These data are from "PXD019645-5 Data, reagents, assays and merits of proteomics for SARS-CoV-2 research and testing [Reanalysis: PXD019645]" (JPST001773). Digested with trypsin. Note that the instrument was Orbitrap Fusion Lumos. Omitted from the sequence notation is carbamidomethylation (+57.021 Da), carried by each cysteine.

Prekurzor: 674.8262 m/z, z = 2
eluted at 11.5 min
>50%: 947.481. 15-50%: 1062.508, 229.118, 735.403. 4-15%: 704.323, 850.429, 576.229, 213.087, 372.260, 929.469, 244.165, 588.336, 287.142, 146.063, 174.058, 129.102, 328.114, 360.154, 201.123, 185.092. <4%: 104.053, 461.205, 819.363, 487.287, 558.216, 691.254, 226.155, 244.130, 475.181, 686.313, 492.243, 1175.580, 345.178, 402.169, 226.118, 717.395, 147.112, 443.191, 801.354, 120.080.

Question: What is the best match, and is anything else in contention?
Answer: [Acetyl]-MIDPDFTDKPK - secure, 99%

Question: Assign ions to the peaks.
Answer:
y8: 947.481
y9: 1062.508
ID internal: 229.118
y6: 735.403
PDFTDK internal: 704.323
y7: 850.429
PDFTD internal: 576.229
DP internal: 213.087
y3: 372.260
y8-18: 929.469
y2: 244.165
y5: 588.336
b2: 287.142
a1: 146.063
b1: 174.058
y1-18: 129.102
DPD internal: 328.114
PDF internal: 360.154
ID-28 internal: 201.123
DP-28 internal: 185.092
imm. M: 104.053
PDFT internal: 461.205
y4: 487.287
y2-18: 226.155
DK internal: 244.130
DPDF internal: 475.181
FTDK internal: 492.243
TDK internal: 345.178
b3: 402.169
y6-18: 717.395
y1: 147.112
imm. F: 120.080